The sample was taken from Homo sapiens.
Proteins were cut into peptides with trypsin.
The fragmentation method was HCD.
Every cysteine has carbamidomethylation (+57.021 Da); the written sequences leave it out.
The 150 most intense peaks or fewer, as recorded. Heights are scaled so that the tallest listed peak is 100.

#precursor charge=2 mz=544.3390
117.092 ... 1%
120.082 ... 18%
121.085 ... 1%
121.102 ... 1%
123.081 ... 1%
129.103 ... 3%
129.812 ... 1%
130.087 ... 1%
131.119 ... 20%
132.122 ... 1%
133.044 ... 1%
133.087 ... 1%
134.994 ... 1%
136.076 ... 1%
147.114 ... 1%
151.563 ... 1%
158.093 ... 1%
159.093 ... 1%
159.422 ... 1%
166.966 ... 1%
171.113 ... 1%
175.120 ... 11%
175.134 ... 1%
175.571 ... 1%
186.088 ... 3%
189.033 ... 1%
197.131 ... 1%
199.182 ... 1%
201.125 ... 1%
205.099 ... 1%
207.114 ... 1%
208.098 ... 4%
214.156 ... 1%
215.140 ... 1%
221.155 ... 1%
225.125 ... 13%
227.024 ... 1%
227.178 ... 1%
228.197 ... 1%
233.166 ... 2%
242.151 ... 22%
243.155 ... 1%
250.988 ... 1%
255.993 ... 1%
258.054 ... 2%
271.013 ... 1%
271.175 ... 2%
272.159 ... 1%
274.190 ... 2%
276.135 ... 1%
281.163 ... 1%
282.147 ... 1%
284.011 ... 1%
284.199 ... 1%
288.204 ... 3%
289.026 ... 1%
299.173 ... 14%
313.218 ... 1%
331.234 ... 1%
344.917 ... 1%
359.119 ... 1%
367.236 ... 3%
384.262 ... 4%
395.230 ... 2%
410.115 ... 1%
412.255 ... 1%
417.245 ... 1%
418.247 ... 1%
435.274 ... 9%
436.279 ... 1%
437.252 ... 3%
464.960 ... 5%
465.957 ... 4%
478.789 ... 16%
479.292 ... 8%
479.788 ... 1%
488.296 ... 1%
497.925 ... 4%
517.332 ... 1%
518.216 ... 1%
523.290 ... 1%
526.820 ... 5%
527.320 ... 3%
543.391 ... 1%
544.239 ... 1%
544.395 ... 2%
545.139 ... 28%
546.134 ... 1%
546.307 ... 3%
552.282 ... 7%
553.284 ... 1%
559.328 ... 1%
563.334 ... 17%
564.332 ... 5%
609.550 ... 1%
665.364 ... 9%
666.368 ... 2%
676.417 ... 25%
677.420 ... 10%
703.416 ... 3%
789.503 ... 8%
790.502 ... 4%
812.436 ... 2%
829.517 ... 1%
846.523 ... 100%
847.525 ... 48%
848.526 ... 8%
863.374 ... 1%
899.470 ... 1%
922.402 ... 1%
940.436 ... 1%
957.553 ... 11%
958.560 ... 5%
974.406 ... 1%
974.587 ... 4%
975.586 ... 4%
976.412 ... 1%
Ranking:
1. LQGLLQFLR: 0.99
Mods: none | Chemical formula: C51H86N14O12 | Theoretical neutral mass: 1086.6550 Da | Precursor error: +7.8 ppm | Bonds covered: 8 of 8 | Protein: Probable methyltransferase-like protein 25 (METTL25, Q8N6Q8) | Measured neutral mass: 1086.663 Da | Order taken from the database: none
Labelled peaks: imm F = 120.082; imm F isotope = 121.085; y1-NH3 = 158.093; int(GL) = 171.113; y1 = 175.120; int(QG) = 186.088; int(LL-CO) = 199.182; a2 = 214.156; b2-NH3 = 225.125; int(LL) = 227.178; b2 = 242.151; b2 isotope = 243.155; a3 = 271.175; int(QF) = 276.135; b3-H2O = 281.163; b3-NH3 = 282.147; int(GLL) = 284.199; y2 = 288.204; b3 = 299.173; a4 = 384.262; b4-NH3 = 395.230; b4 = 412.255; y3-NH3 = 418.247; y3 = 435.274; y3 isotope = 436.279; y4-NH3 = 546.307; y4 = 563.334; y4 isotope = 564.332; y5 = 676.417; y5 isotope = 677.420; y6 = 789.503; y6 isotope = 790.502; y7 = 846.523; y7 isotope = 847.525; y7 2nd isotope = 848.526; y8-NH3 = 957.553; y8-NH3 isotope = 958.560; y8 = 974.587; y8 isotope = 975.586